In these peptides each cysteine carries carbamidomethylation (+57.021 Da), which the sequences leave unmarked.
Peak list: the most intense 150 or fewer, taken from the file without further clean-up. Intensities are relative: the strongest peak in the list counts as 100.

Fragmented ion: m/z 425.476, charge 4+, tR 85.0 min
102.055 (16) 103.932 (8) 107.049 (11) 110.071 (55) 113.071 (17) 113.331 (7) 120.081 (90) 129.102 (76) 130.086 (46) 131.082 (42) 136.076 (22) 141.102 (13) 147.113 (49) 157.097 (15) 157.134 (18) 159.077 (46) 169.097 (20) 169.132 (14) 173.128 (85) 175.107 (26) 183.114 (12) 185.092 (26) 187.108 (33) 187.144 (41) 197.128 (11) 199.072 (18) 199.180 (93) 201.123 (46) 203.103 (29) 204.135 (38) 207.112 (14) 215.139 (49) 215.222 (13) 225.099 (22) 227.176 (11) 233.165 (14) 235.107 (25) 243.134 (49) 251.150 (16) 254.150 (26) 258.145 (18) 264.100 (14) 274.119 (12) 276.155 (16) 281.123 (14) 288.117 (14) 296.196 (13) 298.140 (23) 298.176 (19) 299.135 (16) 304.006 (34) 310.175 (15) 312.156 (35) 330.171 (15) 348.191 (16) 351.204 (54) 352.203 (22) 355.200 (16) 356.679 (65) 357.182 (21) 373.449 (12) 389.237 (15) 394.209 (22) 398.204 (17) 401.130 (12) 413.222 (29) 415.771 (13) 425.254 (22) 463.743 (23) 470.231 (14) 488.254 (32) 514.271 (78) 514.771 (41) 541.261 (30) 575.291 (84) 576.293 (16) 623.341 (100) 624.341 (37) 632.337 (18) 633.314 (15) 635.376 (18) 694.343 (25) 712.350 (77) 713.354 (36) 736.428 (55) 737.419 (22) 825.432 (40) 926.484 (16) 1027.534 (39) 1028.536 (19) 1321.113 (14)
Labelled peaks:
immonium E 102.055
immonium H 110.071
immonium F 120.081
y1-H2O 129.102
y1-NH3 130.086
a2 131.082
y1 147.113
b2 159.077
internal-SL-CO 173.128
internal-TT-CO 175.107
internal-SL-H2O 183.114
internal-TT-H2O 185.092
y2-NH3 187.108
internal-IT-CO 187.144
internal-IT-H2O 197.128
internal-SL 201.123
internal-TT 203.103
y2 204.135
internal-IT 215.139
internal-HS 225.099
internal-LE 243.134
internal-LH 251.150
b3-H2O 254.150
internal-ESA 288.117
y3 351.204
y3 M+1 352.203
y6^2 356.679
y6^2 M+1 357.182
y7^2 413.222
y8^2 463.743
b5-H2O 470.231
y4 488.254
y9^2 514.271
y9^2 M+1 514.771
b6-H2O 541.261
y5 575.291
y5 M+1 576.293
y6-H2O 694.343
y6 712.350
y6 M+1 713.354
y7 825.432
y8 926.484
y9 1027.534
y9 M+1 1028.536
Peptide: ASLESAITTLHSHFGK
Certainty: 0.99
Chemical formula: C75H119N21O24 | Explained intensity: 63% | Protein match: Flagellin modification protein A (HCBAA847_1173, A0AAI8MMS7) | Location: 74-89 | Taxon: Helicobacter cinaedi | Precursor neutral mass: 1697.875 Da

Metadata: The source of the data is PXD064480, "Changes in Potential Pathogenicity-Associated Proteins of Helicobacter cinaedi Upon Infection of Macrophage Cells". Species sampled: Helicobacter cinaedi CCUG 18818 = ATCC BAA-847. The enzyme used for digestion was trypsin. Instrument used: Q Exactive HF.